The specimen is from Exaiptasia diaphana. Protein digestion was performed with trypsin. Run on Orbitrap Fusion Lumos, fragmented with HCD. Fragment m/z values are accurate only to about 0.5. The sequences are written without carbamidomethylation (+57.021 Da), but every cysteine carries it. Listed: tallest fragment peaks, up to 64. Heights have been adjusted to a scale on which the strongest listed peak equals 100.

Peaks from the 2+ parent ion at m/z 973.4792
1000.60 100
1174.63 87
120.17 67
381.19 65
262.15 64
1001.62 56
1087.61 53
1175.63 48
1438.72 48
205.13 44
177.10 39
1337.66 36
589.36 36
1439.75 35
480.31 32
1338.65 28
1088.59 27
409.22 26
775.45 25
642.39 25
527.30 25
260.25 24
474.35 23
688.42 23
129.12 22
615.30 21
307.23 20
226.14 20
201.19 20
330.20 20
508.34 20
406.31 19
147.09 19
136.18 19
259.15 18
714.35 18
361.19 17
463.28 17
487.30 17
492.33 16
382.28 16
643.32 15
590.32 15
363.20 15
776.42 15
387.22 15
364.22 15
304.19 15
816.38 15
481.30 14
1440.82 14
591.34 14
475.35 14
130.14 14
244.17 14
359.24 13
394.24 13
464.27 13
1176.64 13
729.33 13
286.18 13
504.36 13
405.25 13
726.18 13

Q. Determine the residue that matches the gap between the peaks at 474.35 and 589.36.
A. For a gap of 115.01, the match is aspartate (D), with residue mass 115.03.

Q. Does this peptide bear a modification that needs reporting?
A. No, there is none to report.

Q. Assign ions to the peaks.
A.
120.17 → imm(F)
129.12 → y1-18
136.18 → imm(Y)
147.09 → y1
177.10 → a2
205.13 → b2
244.17 → b3-18
260.25 → y2
262.15 → b3
359.24 → y3
381.19 → a4
409.22 → b4
474.35 → y4
480.31 → a5
508.34 → b5
589.36 → y5
590.32 → y5 M+1
688.42 → y6
775.45 → y7
776.42 → y7 M+1
1000.60 → y9
1001.62 → y9 M+1
1087.61 → y10
1088.59 → y10 M+1
1174.63 → y11
1175.63 → y11 M+1
1337.66 → y12
1338.65 → y12 M+1
1438.72 → y13
1439.75 → y13 M+1

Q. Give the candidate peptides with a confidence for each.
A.
1. GFGFVTYSSPQSVDDVLK [secure, 99%]

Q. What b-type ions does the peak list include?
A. b2, b3, b4 and b5.

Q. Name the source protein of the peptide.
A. RRM domain-containing protein (A0A913YWD3), residues 48 to 65; it is shared, with other genes numbering 1.

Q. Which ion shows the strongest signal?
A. m/z 1000.60 is identified as y9, representing the last 9 residues (PQSVDDVLK), charge 1+.